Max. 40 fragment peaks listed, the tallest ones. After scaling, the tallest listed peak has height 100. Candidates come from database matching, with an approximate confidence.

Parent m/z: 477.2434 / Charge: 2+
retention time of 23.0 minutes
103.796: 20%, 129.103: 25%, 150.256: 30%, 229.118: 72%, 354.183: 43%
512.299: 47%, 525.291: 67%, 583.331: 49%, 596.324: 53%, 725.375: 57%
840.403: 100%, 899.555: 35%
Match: IDEAGGVHR [very high, 99%]
Mass error: -0.4 ppm
Bond coverage: 4 of 8
From protein: Tail assembly chaperone (FEAC_09140, A0A0D8FY62)
Protein positions: 14-22
Species: Ferrimicrobium acidiphilum
Cleavage: one end was not made by the enzyme
Marked peaks: 229.118 -> b2; 354.183 -> y7-H2O 2+; 525.291 -> y5; 596.324 -> y6; 725.375 -> y7; 840.403 -> y8

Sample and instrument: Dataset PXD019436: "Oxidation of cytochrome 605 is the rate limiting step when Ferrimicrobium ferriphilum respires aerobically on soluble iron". The sample comes from Ferrimicrobium acidiphilum DSM 19497. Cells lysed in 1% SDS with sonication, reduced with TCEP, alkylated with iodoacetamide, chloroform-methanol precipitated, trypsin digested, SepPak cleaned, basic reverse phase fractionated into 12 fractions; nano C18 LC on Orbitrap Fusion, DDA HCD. Experimental condition: strain: DSM 19497; material: cells. Proteolysis: trypsin. How were the spectra acquired? On Orbitrap Fusion, using HCD.